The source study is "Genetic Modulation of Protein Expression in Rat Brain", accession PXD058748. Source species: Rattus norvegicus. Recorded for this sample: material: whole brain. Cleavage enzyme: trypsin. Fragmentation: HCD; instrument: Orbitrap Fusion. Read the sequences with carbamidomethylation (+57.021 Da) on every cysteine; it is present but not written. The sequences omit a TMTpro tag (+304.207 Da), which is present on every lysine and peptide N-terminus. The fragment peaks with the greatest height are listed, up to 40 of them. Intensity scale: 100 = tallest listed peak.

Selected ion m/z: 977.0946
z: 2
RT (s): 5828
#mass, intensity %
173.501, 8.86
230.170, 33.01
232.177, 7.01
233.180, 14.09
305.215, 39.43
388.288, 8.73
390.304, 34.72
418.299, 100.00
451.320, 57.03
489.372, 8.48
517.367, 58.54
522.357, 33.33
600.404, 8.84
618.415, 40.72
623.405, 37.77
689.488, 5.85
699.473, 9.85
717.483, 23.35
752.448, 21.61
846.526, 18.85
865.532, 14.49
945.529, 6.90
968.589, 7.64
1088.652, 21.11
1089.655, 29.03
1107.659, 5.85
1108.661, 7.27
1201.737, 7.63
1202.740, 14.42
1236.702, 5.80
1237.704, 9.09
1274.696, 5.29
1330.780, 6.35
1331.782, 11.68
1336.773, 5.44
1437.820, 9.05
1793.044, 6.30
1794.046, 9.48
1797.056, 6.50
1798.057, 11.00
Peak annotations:
451.320 y_1 +K
522.357 y_2 +A
623.405 y_3 +T
752.448 y_4 +E
865.532 y_5 +L
1107.659 y_7 +EL
1236.702 y_8 +E
418.299 b_1 +L
517.367 b_2 +V
618.415 b_3 +T
717.483 b_4 +V
846.526 b_5 +E
1088.652 b_7 +EL
1201.737 b_8 +L
1330.780 b_9 +E
1089.655 y_7-H2O
600.404 b_3-H2O
699.473 b_4-H2O
390.304 a_1
489.372 a_2
689.488 a_4
305.215 whole tag
1108.661 y_7 isotope
Best candidate: LVTVEELLETAK (almost certain, 99%)
PTMs: only the fixed ones
Formula: C76[13C]14H155N15[15N]4O27
Monoisotopic mass: 1952.1691 Da
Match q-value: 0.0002
Order not fixed by the main ion series: E6-L7